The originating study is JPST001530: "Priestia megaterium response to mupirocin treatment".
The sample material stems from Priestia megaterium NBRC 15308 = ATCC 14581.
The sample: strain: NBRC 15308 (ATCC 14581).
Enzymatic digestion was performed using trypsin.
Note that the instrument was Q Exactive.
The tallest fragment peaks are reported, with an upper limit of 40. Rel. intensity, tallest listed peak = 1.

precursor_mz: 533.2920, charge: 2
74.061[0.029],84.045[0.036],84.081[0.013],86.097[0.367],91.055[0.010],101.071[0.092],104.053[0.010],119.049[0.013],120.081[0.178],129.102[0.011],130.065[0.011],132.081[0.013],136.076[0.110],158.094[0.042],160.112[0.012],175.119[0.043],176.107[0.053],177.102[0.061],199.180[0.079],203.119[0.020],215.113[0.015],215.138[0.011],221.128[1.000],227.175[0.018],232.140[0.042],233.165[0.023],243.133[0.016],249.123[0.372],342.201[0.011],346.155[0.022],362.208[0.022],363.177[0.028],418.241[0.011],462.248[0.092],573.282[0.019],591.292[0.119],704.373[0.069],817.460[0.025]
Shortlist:
  TFIIEVMGR: very strong
PTMs: none
Share of listed intensity explained: 86%
Backbone bonds with an ion: 7 of 8
Protein: ATP-dependent 6-phosphofructokinase (pfkA, A0A0B6AL25)
Position in protein: 163-171
Protein's organism: Priestia megaterium
Annotation: 74.061 is a1; 84.045 is Imm-E-H2O; 86.097 is Imm-L/I; 104.053 is Imm-M; 120.081 is Imm-F; 158.094 is y1-NH3; 175.119 is y1; 199.180 is int(II-CO); 215.113 is y2-NH3; 215.138 is int(IE-CO); 221.128 is a2; 227.175 is int(II); 232.140 is y2; 243.133 is int(IE); 249.123 is b2; 342.201 is int(IEV); 346.155 is y3-NH3; 362.208 is b3; 363.177 is y3; 462.248 is y4; 573.282 is y5-H2O; 591.292 is y5; 704.373 is y6; 817.460 is y7